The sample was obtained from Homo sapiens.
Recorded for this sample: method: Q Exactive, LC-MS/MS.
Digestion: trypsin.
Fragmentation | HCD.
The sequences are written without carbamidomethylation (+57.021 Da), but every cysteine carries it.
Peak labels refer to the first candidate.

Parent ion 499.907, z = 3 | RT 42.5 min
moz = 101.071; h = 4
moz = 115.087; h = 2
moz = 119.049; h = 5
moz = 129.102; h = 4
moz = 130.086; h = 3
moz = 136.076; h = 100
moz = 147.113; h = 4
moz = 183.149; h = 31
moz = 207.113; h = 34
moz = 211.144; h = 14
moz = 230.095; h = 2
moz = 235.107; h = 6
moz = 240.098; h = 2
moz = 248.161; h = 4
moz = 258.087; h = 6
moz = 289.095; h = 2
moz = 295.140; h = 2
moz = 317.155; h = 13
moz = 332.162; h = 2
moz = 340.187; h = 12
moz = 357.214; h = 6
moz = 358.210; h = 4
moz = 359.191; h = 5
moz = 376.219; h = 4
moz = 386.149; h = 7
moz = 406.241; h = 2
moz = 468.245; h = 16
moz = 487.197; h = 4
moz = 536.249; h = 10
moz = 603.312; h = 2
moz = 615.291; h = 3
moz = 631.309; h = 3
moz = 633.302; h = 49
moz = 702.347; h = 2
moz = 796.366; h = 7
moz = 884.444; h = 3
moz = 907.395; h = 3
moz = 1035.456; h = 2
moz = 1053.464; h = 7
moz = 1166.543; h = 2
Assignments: 101.071 -> imm(Q), 129.102 -> y1-H2O, 130.086 -> y1-NH3, 136.076 -> imm(Y), 147.113 -> y1, 183.149 -> int(PI-CO), 207.113 -> a2, 211.144 -> int(PI), 235.107 -> b2, 248.161 -> y2, 289.095 -> int(CQ), 317.155 -> y5²⁺, 332.162 -> b3, 340.187 -> int(PIE), 358.210 -> y3-H2O, 359.191 -> y3-NH3, 376.219 -> y3, 386.149 -> int(PCQ), 468.245 -> int(PIEQ), 487.197 -> int(PCQT), 536.249 -> y4, 615.291 -> y5-H2O, 631.309 -> int(PIEQY), 633.302 -> y5, 702.347 -> b6, 796.366 -> y6, 907.395 -> y7-NH3, 1035.456 -> y8-H2O, 1053.464 -> y8, 1166.543 -> y9
Proposed sequence: AYPIEQYPCQTK (99%)
Protein: Urocanate hydratase (UROC1, Q96N76)
Location: 87-98
Taxon: Homo sapiens
Measured neutral mass: 1496.699 Da
Residues whose order the peaks leave open: A1-Y2, E5-Q6